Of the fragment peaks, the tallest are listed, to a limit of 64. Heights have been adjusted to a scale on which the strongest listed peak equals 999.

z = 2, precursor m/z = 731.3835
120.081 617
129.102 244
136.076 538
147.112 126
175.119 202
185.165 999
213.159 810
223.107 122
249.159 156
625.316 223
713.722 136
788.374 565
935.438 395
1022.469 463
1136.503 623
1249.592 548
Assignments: {"y(1)+": 175.119, "y(5)+": 625.316, "y(6)+": 788.374, "y(7)+": 935.438, "y(8)+": 1022.469, "y(9)+": 1136.503, "y(10)+": 1249.592, "b(2)+": 213.159, "a(2)+": 185.165, "F immonium": 120.081, "Y immonium": 136.076}
Top candidate: VILNSFYGYVMR
How sure: very high
Modifications: none; Elemental formula: C69H104N16O17S; Explained intensity: 88%; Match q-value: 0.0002; Species: Saccharomyces cerevisiae; Precursor neutral mass: 1460.752 Da; Residues whose order the peaks leave open: V1-I2, G8-M11

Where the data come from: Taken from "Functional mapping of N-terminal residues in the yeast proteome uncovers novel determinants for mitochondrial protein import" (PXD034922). Origin (species): Saccharomyces cerevisiae. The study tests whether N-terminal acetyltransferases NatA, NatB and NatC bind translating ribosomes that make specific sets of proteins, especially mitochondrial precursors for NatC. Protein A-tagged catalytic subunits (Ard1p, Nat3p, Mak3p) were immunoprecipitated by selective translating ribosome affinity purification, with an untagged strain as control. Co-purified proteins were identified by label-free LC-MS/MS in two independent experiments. Experimental condition: strain: BY4741; material: cells; genotype: ARD1-protein A tagged; treatment: bait Ard1p (NatA); extract: IgG affinity purification of translating ribosomes (sel-TRAP). The proteins were cleaved with trypsin. MS instrument: Q Exactive | fragmentation: HCD.